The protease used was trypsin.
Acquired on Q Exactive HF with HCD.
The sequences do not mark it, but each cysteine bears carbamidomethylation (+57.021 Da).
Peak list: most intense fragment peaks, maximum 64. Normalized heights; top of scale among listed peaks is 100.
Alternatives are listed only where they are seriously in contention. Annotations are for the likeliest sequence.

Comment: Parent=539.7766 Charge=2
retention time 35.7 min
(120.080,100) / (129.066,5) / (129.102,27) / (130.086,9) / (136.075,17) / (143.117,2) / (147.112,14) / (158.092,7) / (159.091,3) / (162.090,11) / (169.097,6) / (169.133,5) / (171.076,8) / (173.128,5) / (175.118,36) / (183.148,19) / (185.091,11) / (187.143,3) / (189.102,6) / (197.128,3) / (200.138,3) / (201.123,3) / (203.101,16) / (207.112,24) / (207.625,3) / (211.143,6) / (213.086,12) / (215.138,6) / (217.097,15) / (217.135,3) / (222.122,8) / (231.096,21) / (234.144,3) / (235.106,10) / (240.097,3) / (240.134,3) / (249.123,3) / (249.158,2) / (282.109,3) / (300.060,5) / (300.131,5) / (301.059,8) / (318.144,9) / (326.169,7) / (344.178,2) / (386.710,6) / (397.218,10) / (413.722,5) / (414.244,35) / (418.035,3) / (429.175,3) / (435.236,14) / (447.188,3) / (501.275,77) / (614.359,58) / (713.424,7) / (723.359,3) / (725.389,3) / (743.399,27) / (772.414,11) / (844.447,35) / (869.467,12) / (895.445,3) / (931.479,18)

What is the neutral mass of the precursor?
The calculation (m/z − 1.00728) × 2 returns 1077.539 Da.

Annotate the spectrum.
imm. F	120.08
y1-NH3	158.09
internal-PA	169.10
internal-IS-CO	173.13
y1	175.12
internal-SP	185.09
internal-IS	201.12
internal-TE-CO	203.10
a2	207.11
internal-TE-H2O	213.09
b2-H2O	217.10
internal-TE	231.10
b2	235.11
internal-PAA	240.13
b3-H2O	318.14
internal-TEI-H2O	326.17
internal-TEI	344.18
y4-NH3	397.22
y8-H2O++	413.72
y4	414.24
b4-H2O	447.19
y5	501.28
y6	614.36
y7-H2O	725.39
y7	743.40
y8	844.45
y9	931.48

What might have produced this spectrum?
FSTEISPAAR
Conf.: 0.99

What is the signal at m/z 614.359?
m/z: 614.359 | Ion: y6 | Description: the last 6 residues (ISPAAR), charge 1+

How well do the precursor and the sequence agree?
Computed m/z 539.7800, giving -6.3 ppm error.

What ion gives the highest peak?
At m/z 120.080: imm. F, corresponding to the immonium ion of phenylalanine.